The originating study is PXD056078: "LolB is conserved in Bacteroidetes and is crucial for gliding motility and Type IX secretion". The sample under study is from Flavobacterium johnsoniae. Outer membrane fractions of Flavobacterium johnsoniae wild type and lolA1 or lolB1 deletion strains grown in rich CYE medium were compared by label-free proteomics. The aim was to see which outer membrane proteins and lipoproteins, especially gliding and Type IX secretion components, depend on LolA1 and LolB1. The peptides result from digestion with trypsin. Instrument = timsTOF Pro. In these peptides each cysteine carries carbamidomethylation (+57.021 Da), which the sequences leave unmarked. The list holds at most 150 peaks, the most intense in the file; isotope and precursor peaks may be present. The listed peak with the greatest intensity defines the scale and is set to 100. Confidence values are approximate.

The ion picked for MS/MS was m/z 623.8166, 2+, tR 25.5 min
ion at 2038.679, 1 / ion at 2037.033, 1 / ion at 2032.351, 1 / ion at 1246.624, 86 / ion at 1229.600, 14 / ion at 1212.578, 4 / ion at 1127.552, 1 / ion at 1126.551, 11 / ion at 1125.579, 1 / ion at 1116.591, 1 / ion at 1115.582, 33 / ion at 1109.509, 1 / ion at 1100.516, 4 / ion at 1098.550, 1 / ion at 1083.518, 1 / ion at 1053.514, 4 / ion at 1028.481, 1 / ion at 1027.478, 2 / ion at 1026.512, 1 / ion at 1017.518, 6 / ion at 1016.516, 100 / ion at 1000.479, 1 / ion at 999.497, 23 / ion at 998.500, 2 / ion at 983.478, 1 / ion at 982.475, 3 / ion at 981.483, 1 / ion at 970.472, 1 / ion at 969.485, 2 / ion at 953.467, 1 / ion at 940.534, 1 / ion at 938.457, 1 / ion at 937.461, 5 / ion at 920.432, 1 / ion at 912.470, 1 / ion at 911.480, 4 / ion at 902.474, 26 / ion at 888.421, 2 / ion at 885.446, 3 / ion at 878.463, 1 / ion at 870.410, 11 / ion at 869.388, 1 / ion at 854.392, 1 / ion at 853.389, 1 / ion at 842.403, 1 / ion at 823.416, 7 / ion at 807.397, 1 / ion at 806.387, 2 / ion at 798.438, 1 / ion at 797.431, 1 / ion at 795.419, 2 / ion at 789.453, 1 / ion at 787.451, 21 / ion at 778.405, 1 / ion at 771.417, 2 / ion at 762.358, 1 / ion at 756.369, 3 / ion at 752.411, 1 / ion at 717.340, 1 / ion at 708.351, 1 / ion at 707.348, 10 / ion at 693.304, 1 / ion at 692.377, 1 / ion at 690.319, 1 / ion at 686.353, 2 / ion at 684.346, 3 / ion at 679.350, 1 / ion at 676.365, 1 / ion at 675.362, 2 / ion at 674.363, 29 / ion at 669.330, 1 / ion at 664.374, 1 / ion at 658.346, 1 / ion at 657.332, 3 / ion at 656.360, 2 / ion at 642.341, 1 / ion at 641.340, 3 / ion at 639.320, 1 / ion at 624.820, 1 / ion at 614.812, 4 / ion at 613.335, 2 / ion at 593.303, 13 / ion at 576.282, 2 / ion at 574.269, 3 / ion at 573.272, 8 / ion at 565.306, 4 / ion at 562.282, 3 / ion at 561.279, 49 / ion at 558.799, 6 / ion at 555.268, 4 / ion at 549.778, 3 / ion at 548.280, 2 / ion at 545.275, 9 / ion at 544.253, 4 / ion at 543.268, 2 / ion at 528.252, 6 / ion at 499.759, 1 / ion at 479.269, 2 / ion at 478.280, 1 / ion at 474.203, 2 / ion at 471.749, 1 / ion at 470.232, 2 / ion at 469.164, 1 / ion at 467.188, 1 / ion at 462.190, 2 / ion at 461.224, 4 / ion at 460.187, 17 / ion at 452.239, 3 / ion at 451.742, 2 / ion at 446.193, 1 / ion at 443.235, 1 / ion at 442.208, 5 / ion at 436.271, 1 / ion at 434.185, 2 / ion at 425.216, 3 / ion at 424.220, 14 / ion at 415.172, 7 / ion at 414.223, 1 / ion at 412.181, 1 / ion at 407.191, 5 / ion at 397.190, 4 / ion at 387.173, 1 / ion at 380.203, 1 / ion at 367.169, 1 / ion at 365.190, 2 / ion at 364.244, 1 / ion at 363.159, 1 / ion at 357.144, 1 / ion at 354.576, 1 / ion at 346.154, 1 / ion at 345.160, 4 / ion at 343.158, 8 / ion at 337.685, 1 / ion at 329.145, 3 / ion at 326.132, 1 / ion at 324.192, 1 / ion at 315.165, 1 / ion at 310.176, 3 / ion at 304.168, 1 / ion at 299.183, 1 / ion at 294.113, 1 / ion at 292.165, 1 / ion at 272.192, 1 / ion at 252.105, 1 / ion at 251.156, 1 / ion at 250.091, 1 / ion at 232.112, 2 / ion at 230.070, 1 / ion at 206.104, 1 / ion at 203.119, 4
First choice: MVNDLIHNYK
Estimated probability: 99%
Molecular formula: C55H87N15O16S
Theoretical neutral mass: 1245.6176 Da
Intensity explained: 71%
Protein's organism: Flavobacterium johnsoniae
Measured neutral mass: 1245.619 Da
Peaks accounted for:
mz,ion
203.119,a2
292.165,y2-H2O
310.176,y2
329.145,internal-VND
337.685,y5++
345.160,b3
407.191,y3-NH3
415.172,internal-HNY
424.220,y3
451.742,y7++
460.187,b4
478.280,internal-LIHN
499.759,y8-H2O++
543.268,y4-H2O
544.253,y4-NH3
545.275,a5
549.778,y9-NH3++
555.268,b5-H2O
561.279,y4
562.282,y4 M+1
573.272,b5
614.812,prec-H2O++
657.332,y5-NH3
669.330,b6-NH3
674.363,y5
675.362,y5 M+1
676.365,y5 M+2
686.353,b6
787.451,y6
795.419,a7
806.387,b7-NH3
807.397,b7-NH3 M+1
823.416,b7
885.446,y7-NH3
902.474,y7
920.432,b8-NH3
937.461,b8
938.457,b8 M+1
998.500,y8-H2O
999.497,y8-NH3
1016.516,y8
1017.518,y8 M+1
1098.550,y9-NH3
1100.516,b9
1115.582,y9
1116.591,y9 M+1
1246.624,prec